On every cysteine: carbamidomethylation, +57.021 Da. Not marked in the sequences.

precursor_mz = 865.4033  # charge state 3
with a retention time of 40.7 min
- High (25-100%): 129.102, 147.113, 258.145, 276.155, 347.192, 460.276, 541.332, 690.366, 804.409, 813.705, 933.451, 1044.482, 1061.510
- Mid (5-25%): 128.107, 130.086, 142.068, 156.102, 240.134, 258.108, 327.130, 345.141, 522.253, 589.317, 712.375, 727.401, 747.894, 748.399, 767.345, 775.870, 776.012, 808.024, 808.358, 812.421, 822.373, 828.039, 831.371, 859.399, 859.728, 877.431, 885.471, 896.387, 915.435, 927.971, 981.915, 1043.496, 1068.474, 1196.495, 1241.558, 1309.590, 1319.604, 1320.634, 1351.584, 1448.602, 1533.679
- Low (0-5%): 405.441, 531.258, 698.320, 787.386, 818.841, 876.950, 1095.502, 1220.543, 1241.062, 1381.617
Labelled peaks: 147.113 y1 +K; 276.155 y2 +E; 347.192 y3 +A; 460.276 y4 +L; 589.317 y5 +E; 690.366 y6 +T; 804.409 y7 +N; 933.451 y8 +E; 1061.510 y9 +Q; 531.258 y9++; 1241.062 y20++; 129.102 y1-H2O; 130.086 y1-NH3; 258.145 y2-H2O; 787.386 y7-NH3; 915.435 y8-H2O; 1043.496 y9-H2O; 1044.482 y9-NH3; 522.253 y9-H2O++; 859.399 parent-H2O+++; 859.728 parent-NH3+++; 258.108 EQ internal; 327.130 QSE-H2O internal; 345.141 QSE internal
First choice: IEQQSERNM(+15.99)KLCQENTELAEK (90%)
Theoretical neutral mass: 2593.2112 Da
Error: -8.9 ppm
Bond coverage: 10 of 20
Species: Homo sapiens
Precursor neutral mass: 2593.188 Da

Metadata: Species sampled: Homo sapiens. Fragmentation | HCD.